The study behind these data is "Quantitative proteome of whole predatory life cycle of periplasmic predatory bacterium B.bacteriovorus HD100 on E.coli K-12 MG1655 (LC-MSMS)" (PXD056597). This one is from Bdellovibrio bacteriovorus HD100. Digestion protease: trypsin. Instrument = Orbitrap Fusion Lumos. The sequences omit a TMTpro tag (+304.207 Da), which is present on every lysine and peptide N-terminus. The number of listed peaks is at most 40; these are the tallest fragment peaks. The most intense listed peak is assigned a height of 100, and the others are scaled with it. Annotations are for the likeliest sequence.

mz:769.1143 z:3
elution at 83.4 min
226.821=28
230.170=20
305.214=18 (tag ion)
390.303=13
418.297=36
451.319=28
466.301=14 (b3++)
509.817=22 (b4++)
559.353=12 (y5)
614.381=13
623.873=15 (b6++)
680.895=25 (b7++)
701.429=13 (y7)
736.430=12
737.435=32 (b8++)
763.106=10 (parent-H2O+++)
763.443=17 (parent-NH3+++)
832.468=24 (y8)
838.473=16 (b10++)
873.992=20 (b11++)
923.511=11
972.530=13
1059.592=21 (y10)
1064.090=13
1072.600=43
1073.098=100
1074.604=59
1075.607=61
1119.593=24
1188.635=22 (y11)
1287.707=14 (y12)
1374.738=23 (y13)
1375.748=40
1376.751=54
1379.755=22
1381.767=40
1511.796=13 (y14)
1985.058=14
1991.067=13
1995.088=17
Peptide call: GKHSVENIMAAILASR, probability 50% or GKHSVENLMAAILASR, probability 50%
Measured neutral mass: 2304.321 Da